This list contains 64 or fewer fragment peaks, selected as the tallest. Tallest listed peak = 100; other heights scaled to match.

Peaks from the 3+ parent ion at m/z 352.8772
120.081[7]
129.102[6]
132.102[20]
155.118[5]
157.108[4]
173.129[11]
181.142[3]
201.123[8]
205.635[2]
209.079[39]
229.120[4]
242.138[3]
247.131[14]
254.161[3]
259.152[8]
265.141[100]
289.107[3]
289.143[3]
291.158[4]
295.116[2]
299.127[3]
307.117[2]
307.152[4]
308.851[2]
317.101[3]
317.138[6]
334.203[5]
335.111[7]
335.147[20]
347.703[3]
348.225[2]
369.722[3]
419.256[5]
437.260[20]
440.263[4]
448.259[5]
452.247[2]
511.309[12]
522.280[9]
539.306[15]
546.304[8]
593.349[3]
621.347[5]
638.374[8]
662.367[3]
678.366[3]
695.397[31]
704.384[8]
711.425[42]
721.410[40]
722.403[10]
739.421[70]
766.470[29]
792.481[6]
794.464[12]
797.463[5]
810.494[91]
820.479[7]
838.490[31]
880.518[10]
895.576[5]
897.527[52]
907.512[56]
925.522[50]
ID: RPREVTVSL (99%)
PTMs: none
Elemental formula: C45H81N15O14
Calculated mass: 1055.6087 Da
Share of listed intensity explained: 54%
Bonds covered: 7 of 8
Protein match: Phosphoinositide 3-kinase regulatory subunit 6 (PIK3R6, Q5UE93)
Taxon: Homo sapiens
Neutral mass: 1055.610 Da
Peak labels:
132.10: y1
201.12: y2-H2O
205.64: b3^2
254.16: b2
511.31: a4
522.28: b4-NH3
539.31: b4
621.35: b5-NH3
638.37: b5
711.43: a6
721.41: b6-H2O
739.42: b6
810.49: a7
820.48: b7-H2O
838.49: b7
897.53: a8
907.51: b8-H2O
925.52: b8

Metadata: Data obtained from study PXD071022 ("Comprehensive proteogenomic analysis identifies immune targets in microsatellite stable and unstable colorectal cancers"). The sample originates from Homo sapiens. Sample details: material: primary tumor tissue (colon); clinical group: colorectal adenocarcinoma; extract: HLA class I peptides (W6/32 immunoprecipitation). The peptides under study were measured in the absence of a protease digestion step. Measurements were performed with Orbitrap Ascend as the instrument.